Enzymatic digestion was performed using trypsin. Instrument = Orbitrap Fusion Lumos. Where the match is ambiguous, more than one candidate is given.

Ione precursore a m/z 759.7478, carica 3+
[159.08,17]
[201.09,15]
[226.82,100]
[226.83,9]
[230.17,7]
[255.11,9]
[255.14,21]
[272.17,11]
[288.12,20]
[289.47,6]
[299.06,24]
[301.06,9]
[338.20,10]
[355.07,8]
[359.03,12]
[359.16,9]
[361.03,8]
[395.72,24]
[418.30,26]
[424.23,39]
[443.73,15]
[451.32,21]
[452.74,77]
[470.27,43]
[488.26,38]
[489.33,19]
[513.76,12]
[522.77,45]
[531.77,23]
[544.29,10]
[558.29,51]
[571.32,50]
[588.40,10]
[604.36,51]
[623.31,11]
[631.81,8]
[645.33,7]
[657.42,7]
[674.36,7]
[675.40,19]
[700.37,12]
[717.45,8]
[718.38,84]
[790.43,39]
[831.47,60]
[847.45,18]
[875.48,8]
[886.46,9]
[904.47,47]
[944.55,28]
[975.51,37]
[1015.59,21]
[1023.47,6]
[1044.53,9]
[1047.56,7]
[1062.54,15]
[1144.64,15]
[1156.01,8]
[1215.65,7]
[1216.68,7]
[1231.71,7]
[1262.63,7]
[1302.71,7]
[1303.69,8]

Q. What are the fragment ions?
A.
  272.17 y2
  470.27 y4
  571.32 y5
  718.38 y6
  831.47 y7
  944.55 y8
  1015.59 y9
  1144.64 y10
  1215.65 y11
  1302.71 y12
  418.30 b1
  489.33 b2
  604.36 b3
  675.40 b4
  790.43 b5
  847.45 b6
  904.47 b7
  975.51 b8
  1062.54 b9
  1262.63 b11
  255.14 y2-17
  700.37 y6-18
  886.46 b7-18
  1044.53 b9-18
  159.08 internal AS
  201.09 internal AE
  288.12 internal SAE
  359.16 internal ASAE

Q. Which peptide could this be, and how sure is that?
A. (+304.21)-IADADGGASAEALLFTPTPR [probable]

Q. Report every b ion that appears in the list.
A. b1, b2, b3, b4, b5, b6, b7, b8, b9 and b11.

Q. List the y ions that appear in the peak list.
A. y2, y4, y5, y6, y7, y8, y9, y10, y11 and y12.

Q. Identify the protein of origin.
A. Single-stranded-DNA-specific exonuclease RecJ (recJ, Q6MKZ4), residues 516 to 535.

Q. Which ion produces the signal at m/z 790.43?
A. At m/z 790.43 the ion is b5, which denotes the first 5 residues (IADAD), charge 1+.